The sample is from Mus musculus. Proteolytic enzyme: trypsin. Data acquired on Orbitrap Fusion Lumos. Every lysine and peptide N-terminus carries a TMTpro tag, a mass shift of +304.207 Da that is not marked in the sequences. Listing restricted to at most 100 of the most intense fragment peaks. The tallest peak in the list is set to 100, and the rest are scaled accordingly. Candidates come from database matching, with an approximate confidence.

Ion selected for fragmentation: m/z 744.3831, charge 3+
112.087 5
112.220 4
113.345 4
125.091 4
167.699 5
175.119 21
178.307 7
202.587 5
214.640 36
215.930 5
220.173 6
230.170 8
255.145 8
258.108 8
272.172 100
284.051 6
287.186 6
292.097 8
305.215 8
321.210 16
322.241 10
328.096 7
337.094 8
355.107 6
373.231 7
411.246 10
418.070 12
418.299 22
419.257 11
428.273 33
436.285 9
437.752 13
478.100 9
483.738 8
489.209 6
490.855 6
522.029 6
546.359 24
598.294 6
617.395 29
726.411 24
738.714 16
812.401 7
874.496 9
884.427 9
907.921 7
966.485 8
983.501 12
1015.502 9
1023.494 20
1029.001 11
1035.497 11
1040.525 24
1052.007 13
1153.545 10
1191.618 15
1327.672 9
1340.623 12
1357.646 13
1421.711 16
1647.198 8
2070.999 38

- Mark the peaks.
  m/z 272.172: y2
m/z 214.640: y3²⁺
m/z 428.273: y3
m/z 617.395: b3
m/z 546.359: b2
m/z 1040.525: y10
m/z 418.299: b1
m/z 175.119: y1
m/z 1023.494: y10-NH3
m/z 738.714: precursor-NH3³⁺
m/z 1191.618: b8
m/z 1357.646: y13
m/z 1340.623: y13-NH3
m/z 983.501: y9
m/z 411.246: y3-NH3
m/z 874.496: b5
m/z 1327.672: b10-H2O
m/z 305.215: cleaved tag
m/z 483.738: y9-NH3²⁺
m/z 255.145: y2-NH3
m/z 258.108: int QE
m/z 812.401: y7-NH3
m/z 112.087: immonium R-NH3

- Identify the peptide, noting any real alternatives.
  LQAQESTEGPGTGQDRPR
Match probability: 0.99
Runners-up: none

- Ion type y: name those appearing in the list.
  y1, y2, y3, y9, y10 and y13.